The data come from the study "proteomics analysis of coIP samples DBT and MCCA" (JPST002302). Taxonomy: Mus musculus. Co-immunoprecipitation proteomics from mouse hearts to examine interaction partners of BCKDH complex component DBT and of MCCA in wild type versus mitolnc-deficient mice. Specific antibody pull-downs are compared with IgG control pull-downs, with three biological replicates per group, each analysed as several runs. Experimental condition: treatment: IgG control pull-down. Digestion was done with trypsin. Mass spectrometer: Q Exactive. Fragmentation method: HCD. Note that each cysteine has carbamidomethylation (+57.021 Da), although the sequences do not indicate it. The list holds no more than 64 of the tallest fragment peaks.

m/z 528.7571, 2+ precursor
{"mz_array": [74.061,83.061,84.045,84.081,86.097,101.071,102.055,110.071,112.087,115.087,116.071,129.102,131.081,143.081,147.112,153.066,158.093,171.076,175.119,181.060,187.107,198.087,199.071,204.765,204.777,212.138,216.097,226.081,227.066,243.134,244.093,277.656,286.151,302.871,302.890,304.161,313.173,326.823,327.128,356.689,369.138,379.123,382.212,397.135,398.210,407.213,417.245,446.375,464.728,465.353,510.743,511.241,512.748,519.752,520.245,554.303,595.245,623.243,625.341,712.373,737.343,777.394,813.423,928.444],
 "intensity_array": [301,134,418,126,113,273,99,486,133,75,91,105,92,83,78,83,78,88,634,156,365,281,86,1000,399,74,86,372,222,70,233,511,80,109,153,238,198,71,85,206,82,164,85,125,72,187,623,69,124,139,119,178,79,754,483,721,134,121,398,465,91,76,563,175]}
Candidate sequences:
- QDTSAHLER [confident]
Formula: C42H69N15O17 | Precursor mass error: +0.1 ppm | Matched intensity: 66% | Bond coverage: 8 of 8 | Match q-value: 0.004 | Measured neutral mass: 1055.500 Da | Cleavage: one end was not made by the enzyme | Residues whose order the peaks leave open: none
What each peak is:
* 519.752 = parent-H2O 2+
* 554.303 = y4
* 175.119 = y1
* 417.245 = y3
* 813.423 = y7
* 277.656 = y4 2+
* 110.071 = H immonium
* 520.245 = parent-NH3 2+
* 712.373 = y6
* 84.045 = E-H2O immonium
* 625.341 = y5
* 226.081 = b2-H2O
* 74.061 = T immonium
* 101.071 = a1
* 304.161 = y2
* 244.093 = b2
* 227.066 = b2-NH3
* 356.689 = y6 2+
* 313.173 = y5 2+
* 407.213 = y7 2+
* 928.444 = y8
* 112.087 = R-NH3 immonium
* 464.728 = y8 2+
* 623.243 = b6-NH3
* 86.097 = L/I immonium
* 102.055 = E immonium
* 216.097 = a2
* 327.128 = b3-H2O
* 286.151 = y2-H2O
* 158.093 = y1-NH3
* 398.210 = y7-H2O 2+
* 243.134 = internal LE